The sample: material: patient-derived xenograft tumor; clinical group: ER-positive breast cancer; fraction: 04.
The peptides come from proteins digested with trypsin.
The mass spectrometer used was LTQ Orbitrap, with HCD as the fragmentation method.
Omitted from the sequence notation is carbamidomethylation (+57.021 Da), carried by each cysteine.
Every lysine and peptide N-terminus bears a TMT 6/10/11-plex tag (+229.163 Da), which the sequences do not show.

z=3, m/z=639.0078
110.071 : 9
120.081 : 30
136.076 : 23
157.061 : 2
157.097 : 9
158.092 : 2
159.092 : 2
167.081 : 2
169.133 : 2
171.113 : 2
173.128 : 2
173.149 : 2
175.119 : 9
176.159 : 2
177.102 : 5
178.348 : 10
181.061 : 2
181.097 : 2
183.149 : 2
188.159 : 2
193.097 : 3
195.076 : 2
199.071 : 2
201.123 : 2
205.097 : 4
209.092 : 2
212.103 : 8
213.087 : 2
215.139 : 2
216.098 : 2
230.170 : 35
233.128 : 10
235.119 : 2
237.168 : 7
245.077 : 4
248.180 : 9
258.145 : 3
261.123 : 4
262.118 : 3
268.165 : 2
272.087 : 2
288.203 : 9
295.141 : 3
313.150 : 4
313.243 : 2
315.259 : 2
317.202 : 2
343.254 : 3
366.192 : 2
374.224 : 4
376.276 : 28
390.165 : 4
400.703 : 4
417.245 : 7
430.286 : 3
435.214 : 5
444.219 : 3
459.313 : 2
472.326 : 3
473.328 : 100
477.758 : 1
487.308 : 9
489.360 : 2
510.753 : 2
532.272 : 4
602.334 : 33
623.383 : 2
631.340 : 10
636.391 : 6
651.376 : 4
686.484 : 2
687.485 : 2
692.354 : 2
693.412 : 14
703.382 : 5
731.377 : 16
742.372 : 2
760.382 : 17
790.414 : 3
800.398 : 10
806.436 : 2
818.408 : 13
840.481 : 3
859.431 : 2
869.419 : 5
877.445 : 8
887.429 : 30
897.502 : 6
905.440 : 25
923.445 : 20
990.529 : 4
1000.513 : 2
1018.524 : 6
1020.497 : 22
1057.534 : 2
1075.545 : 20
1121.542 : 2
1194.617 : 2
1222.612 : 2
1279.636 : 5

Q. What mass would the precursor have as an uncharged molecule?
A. That works out to 1914.002 Da: (m/z − 1.00728) × 3.

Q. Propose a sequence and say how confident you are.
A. GSLDESSLGFGYPK
How sure: 0.99
Other possibilities: none

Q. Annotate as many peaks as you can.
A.
ion	m/z
y2	473.328
intact tag	230.170
b4	602.334
Imm-F	120.081
b7-H2O	887.429
y1	376.276
b7	905.440
Imm-Y	136.076
b9	1075.545
b5	731.377
y4	693.412
b6	818.408
internal-YP-CO	233.128
b6-H2O	800.398
b3	487.308
a7	877.445
y2++	237.168
y6	897.502
y3	636.391
b8	1018.524
internal-GF-CO	177.102
a5	703.382
b11	1279.636
internal-GF	205.097
b2	374.224
a8	990.529
internal-YP	261.123
internal-DE	245.077
a6	790.414
internal-GFG	262.118
y5	840.481
internal-SLG	258.145
b8-H2O	1000.513
a3	459.313
b9-H2O	1057.534
b10	1222.612
internal-LG	171.113
internal-SL-CO	173.128
internal-SL	201.123
a10	1194.617

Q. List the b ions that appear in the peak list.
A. b2, b3, b4, b5, b6, b7, b8, b9, b10 and b11.

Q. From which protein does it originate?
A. TNF receptor-associated factor 4 (TRAF4, Q9BUZ4, Homo sapiens), residues 425 to 438 (not unique: other genes encoding it, 1).

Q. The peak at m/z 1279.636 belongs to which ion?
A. You are looking at b11 at m/z 1279.636, which corresponds to the first 11 residues (GSLDESSLGFG), charge 1+.

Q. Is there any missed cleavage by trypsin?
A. No missed sites.